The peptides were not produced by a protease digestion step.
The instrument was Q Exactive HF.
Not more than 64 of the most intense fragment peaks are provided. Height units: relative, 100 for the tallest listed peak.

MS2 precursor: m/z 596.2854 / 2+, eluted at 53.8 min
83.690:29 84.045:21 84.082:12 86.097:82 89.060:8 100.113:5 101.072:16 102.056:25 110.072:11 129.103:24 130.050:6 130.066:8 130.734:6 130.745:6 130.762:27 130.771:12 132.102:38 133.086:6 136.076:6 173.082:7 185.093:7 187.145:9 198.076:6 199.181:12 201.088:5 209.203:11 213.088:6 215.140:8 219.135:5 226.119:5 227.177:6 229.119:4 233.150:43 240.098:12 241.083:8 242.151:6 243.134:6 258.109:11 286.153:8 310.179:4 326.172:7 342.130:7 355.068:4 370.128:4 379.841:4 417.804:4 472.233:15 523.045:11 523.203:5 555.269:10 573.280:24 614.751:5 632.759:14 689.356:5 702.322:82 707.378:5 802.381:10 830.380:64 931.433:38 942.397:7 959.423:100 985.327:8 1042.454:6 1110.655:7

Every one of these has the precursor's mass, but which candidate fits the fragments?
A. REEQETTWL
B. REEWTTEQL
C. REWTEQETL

Option: C; peptide: REWTEQETL. Matched b and y ions stand at 2 for A, 3 for B and 8 for C.

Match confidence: 0.99
Explained peaks: 132.102: y1+; 233.150: y2+; 286.153: b2+; 472.233: b3+; 573.280: b4+; 702.322: b5+; 830.380: b6+; 959.423: b7+; 215.140: y2-H2O+; 555.269: b4-H2O+; 942.397: b7-NH3+; 1042.454: b8-H2O+; 802.381: a6+; 931.433: a7+; 240.098: internal-EQ-H2O; 258.109: internal-EQ; 84.045: immonium E-H2O; 86.097: immonium L/I; 101.072: immonium Q; 102.056: immonium E